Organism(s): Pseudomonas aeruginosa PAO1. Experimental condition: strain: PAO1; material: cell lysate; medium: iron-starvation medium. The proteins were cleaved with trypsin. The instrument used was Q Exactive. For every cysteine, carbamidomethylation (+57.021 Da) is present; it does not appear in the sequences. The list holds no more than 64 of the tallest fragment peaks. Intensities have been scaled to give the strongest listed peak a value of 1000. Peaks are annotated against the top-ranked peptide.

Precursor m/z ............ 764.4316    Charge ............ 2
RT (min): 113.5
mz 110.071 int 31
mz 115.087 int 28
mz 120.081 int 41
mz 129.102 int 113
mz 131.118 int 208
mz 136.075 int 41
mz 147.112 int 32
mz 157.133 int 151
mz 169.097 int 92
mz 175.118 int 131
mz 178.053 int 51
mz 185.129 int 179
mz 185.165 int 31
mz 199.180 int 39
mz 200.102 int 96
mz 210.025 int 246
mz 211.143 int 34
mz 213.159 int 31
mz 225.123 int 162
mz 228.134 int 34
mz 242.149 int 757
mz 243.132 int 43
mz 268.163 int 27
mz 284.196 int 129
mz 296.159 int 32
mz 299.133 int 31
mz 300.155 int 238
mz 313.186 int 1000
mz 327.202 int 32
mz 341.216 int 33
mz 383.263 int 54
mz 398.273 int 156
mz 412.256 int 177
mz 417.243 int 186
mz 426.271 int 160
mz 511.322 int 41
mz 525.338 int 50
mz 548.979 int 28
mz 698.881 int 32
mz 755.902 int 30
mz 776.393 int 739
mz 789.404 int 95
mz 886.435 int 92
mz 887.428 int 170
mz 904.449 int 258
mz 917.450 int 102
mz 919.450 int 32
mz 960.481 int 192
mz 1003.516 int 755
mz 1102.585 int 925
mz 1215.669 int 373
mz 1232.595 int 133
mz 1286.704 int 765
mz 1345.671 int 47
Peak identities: 175.118 y1 +R, 417.243 y3 +LE, 776.393 y6 +PFD, 904.449 y7 +Q, 1003.516 y8 +V, 1102.585 y9 +V, 1215.669 y10 +I, 1286.704 y11 +A, 242.149 b2 +IQ, 313.186 b3 +A, 426.271 b4 +I, 525.338 b5 +V, 886.435 y7-H2O, 887.428 y7-NH3, 698.881 y12-H2O²⁺, 225.123 b2-NH3, 296.159 b3-NH3, 398.273 a4, 157.133 int. AI-CO, 185.129 int. AI, 185.165 int. IV-CO, 200.102 int. QA, 213.159 int. IV, 228.134 int. VQ, 243.132 int. LE, 284.196 int. AIV, 327.202 int. VVQ, 383.263 int. AIVV, 412.256 int. QAIV, 120.081 F immonium
Top hit: IQAIVVQPFDLER [high, 99%]
Modifications: none
Calculated mass: 1526.8457 Da
Precursor error: +1.9 ppm
Matched intensity: 80%
Bonds covered: 8 of 12
Protein: Pyoverdine synthetase D (pvdD, Q9I182)
Taxon: Pseudomonas aeruginosa
Observed mass: 1526.849 Da
Order taken from the database: I1-Q2, P8-D10, L11-E12